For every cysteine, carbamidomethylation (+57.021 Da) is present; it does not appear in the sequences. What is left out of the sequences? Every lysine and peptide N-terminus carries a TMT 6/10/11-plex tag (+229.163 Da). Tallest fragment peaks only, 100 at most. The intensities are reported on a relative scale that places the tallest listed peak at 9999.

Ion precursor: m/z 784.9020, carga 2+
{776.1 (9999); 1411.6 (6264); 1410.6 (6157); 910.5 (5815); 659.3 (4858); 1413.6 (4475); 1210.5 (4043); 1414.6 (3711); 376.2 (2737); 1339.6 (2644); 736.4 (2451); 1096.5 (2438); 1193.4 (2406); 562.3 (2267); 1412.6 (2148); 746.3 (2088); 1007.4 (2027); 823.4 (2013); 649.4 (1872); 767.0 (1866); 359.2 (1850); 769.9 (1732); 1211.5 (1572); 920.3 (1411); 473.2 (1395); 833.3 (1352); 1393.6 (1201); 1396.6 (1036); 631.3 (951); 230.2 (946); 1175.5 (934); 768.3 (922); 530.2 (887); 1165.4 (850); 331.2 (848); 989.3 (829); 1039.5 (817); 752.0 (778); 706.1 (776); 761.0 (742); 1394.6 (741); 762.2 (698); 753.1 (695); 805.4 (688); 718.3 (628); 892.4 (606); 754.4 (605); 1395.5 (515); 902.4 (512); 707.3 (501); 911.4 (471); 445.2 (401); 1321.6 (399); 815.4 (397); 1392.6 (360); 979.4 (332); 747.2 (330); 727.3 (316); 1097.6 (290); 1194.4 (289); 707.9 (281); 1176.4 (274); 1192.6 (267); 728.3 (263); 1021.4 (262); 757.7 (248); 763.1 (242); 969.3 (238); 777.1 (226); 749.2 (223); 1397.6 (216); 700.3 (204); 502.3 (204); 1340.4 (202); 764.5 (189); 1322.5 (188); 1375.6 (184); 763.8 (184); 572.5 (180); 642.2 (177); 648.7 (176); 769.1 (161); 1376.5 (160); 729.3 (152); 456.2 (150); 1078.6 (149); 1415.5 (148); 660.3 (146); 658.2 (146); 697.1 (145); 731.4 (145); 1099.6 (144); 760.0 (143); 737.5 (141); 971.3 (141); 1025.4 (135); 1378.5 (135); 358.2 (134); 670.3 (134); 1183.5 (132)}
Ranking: {"ENGESSSSWK": "high, 99%"}
Mods: only the fixed ones
Elemental formula: C61[13C]8H107N15[15N]2O24
Calculated monoisotopic mass: 1567.7884 Da
Precursor mass error: +0.7 ppm
Cleavages seen: 9 of 9
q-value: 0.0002
From protein: Calcium/calmodulin-dependent protein kinase type 1D (CAMK1D, Q8IU85)
Organism: Homo sapiens
Order not shown by the fragments: none
Peaks accounted for: 776.1: parent-H2O^2, 910.5: y6, 659.3: b4, 1210.5: y9, 376.2: y1, 736.4: y4, 1096.5: y8, 1193.4: b9, 562.3: y2, 746.3: b5, 1007.4: b8, 823.4: y5, 649.4: y3, 359.2: b1, 1211.5: y9+i, 920.3: b7, 473.2: b2, 833.3: b6, 631.3: a4, 1175.5: b9-H2O, 530.2: b3, 331.2: a1, 989.3: b8-H2O, 1039.5: y7, 902.4: b7-H2O, 911.4: y6+i, 445.2: a2, 815.4: b6-H2O, 979.4: a8, 747.2: b5+i, 1097.6: y8+i, 1194.4: b9+i, 1192.6: y9-H2O, 1021.4: y7-H2O, 502.3: a3, 456.2: b2-NH3, 660.3: b4+i, 737.5: y4+i

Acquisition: Organism: Homo sapiens. Digestion protease: trypsin. MS/MS on Orbitrap Fusion Lumos, fragmentation by CID. Fragments were measured at unit resolution, so match them within 0.5 m/z.